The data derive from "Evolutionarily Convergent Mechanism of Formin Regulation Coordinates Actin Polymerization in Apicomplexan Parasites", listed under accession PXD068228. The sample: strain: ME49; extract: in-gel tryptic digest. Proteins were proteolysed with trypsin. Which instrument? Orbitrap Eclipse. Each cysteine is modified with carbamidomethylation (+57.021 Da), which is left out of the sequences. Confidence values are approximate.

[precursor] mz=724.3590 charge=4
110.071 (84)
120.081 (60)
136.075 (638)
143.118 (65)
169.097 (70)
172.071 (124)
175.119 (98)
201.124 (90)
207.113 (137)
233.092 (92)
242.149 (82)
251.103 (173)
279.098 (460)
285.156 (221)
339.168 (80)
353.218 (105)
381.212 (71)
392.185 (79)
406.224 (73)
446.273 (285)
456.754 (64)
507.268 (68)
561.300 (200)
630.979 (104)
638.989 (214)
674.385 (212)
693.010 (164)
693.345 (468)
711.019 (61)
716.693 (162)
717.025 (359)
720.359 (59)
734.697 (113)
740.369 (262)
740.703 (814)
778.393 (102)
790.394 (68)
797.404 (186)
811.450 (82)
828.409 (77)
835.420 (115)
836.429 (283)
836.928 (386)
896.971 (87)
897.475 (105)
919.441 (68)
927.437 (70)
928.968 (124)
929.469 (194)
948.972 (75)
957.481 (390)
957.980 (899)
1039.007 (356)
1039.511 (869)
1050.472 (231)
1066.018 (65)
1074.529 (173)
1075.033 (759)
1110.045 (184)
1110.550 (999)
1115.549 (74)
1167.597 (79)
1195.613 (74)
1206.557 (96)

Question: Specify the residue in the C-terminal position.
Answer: It is arginine (R).

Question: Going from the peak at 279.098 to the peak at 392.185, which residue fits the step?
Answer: Gap of 113.087 observed, consistent with residue mass 113.084 for leucine or isoleucine (L/I).

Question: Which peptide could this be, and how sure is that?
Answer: YDLNGLAAYGGQPFREETTHLDASLR, probability 99%

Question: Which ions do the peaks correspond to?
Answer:
y18++ 13C	1039.51
imm(Y)	136.08
b2	279.10
y17++	957.48
y14++ 13C	836.93
y19+++ 13C	717.03
y18++	1039.01
y4	446.27
y14++	836.43
y20+++	740.37
internal LNG	285.16
y6	674.39
y5	561.30
y16++ 13C	929.47
y20++	1110.05
a2	251.10
y19++	1074.53
y18+++	693.01
y19+++	716.69
y16++	928.97
y1	175.12
b12-NH3	1206.56
imm(H)	110.07
y7	811.45
internal GLA	242.15
b3	392.19
y17-NH3++	948.97
y7++	406.22
y9++	507.27
y19-NH3++	1066.02
y8++	456.75
imm(F)	120.08

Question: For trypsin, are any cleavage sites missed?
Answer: 1, namely after R15.

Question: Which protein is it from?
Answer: Rhoptry neck protein RON8 (RON8, S8F1T4), residues 2226 to 2251.

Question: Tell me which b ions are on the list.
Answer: b2 and b3.

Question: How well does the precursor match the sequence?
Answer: Since the calculated m/z is 724.3571, the error works out to +2.6 ppm.